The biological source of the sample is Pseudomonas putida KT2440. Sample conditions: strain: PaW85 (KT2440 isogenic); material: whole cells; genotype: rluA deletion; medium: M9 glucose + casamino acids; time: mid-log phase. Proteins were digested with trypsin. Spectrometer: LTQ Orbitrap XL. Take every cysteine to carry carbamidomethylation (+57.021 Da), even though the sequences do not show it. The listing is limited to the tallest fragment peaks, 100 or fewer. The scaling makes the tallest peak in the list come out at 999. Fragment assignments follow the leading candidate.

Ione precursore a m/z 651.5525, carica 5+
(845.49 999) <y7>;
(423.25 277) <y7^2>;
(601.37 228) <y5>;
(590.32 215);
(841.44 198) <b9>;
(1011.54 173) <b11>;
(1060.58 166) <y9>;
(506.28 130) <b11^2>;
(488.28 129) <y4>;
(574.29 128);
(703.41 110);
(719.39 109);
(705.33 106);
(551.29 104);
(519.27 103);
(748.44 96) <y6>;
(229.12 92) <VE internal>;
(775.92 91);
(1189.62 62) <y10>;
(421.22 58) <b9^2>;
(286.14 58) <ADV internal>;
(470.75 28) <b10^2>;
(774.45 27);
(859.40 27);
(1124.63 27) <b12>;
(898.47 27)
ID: IIKGAGDADVALVEIGGTVGDIESQPFLEAIR (probable)
Calculated mass: 3252.7242 Da | Precursor error: +0.6 ppm | Intensity explained: 72% | Bonds covered: 10 of 31 | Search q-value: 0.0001 | From protein: CTP synthase (pyrG, Q88MG1) | Residues: 126-157 | Organism: Pseudomonas putida | Precursor neutral mass: 3252.726 Da | Order not fixed by the main ion series: I1-D9, V13-I22, S24-Q25, E29-R32